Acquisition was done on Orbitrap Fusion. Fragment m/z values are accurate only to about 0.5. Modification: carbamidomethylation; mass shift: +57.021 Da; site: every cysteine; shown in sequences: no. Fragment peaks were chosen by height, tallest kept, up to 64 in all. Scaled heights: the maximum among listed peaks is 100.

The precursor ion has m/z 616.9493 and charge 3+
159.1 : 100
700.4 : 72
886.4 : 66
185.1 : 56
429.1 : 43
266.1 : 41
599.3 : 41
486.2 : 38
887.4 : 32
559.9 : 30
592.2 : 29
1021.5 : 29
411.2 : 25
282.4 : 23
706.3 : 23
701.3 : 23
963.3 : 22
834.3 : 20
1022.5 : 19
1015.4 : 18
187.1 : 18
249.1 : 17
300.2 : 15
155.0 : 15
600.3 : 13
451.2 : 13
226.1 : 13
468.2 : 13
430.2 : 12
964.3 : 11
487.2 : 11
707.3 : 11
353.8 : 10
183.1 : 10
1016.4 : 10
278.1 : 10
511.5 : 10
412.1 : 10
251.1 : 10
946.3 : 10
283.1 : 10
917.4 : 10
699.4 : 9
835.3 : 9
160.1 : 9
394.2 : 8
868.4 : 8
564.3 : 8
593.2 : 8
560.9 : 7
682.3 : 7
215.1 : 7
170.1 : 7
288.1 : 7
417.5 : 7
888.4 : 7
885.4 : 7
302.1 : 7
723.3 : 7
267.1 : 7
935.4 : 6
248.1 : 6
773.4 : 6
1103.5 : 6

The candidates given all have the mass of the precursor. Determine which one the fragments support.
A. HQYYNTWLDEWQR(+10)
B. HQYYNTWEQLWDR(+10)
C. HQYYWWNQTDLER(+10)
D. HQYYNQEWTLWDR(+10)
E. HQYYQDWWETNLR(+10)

It's D: HQYYNQEWTLWDR(+10). Number of matched b and y ions: 7 for A, 11 for B, 7 for C, 17 for D and 9 for E.

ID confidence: confident
Assignments:
immonium W: 159.1
y5: 700.4
y6: 886.4
y1: 185.1
b3: 429.1
b2: 266.1
y4: 599.3
y3: 486.2
y6 iso1: 887.4
b4: 592.2
b3-H2O: 411.2
b5: 706.3
y5 iso1: 701.3
b7: 963.3
b6: 834.3
y7: 1015.4
b2-NH3: 249.1
y2: 300.2
y4 iso1: 600.3
y3-H2O: 468.2
b3 iso1: 430.2
b7 iso1: 964.3
y3 iso1: 487.2
b5 iso1: 707.3
b5++: 353.8
y7 iso1: 1016.4
y2-NH3: 283.1
b6 iso1: 835.3
y6-H2O: 868.4
b4 iso1: 593.2
b3++: 215.1
b6++: 417.5
b2-H2O: 248.1